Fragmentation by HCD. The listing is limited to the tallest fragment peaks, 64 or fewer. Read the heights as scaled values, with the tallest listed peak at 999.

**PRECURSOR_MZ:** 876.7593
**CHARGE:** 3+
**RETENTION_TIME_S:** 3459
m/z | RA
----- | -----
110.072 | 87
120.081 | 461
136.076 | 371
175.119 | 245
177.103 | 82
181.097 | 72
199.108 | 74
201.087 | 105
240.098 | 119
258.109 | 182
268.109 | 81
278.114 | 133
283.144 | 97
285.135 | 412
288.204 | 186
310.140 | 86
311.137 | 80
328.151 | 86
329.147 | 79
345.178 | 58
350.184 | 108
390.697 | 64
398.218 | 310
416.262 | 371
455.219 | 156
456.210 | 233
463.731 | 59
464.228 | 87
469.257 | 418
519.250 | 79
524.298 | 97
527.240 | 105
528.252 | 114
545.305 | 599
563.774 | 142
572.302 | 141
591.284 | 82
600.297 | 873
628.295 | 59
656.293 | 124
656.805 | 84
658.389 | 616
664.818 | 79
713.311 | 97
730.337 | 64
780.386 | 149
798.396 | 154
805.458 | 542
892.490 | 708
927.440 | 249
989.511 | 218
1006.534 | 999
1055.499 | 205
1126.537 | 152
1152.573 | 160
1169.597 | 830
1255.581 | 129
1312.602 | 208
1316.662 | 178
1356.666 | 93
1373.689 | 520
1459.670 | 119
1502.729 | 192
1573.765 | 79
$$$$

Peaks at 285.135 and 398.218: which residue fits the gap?
Subtraction gives 113.083, which matches the residue mass of leucine or isoleucine (L/I) (113.084).

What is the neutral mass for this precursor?
Evaluating 3 × (m/z − 1.00728) gives 2627.256 Da.

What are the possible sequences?
FHLAMPTEQAEGFYNSFLEQLR (prob. 99%)

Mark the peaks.
110.07 immonium H; 120.08 immonium F; 136.08 immonium Y; 175.12 y1; 181.10 int PT-H2O; 199.11 int PT; 201.09 int AE; 240.10 int EQ-H2O; 258.11 int EQ; 278.11 int YN; 283.14 int FY-CO; 285.14 b2; 288.20 y2; 310.14 int PTE-H2O; 311.14 int FY; 328.15 int PTE; 329.15 int EQA; 390.70 b7-H2O 2+; 398.22 b3; 416.26 y3; 455.22 b8-H2O 2+; 456.21 int PTEQ; 464.23 b8 2+; 469.26 b4; 519.25 b9-H2O 2+; 528.25 b9 2+; 545.31 y4; 563.77 b10 2+; 572.30 a5; 600.30 b5; 628.30 b11 2+; 656.29 int PTEQAE; 656.81 b12 2+; 658.39 y5; 730.34 b13 2+; 780.39 b7-H2O; 798.40 b7; 805.46 y6; 892.49 y7; 927.44 b8; 989.51 y8-NH3; 1006.53 y8; 1055.50 b9; 1126.54 b10; 1152.57 y9-NH3; 1169.60 y9; 1255.58 b11; 1312.60 b12; 1316.66 y10; 1356.67 y11-NH3; 1373.69 y11; 1459.67 b13; 1502.73 y12; 1573.77 y13

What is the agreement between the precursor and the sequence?
Calculated m/z 876.7566 implies an error of +3.1 ppm.

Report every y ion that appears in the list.
y1, y2, y3, y4, y5, y6, y7, y8, y9, y10, y11, y12 and y13.

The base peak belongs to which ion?
The peak at m/z 1006.534 is y8: the last 8 residues (NSFLEQLR), charge 1+.

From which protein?
D-aminoacyl-tRNA deacylase 1 (DTD1, Q8TEA8), residues 93 to 114.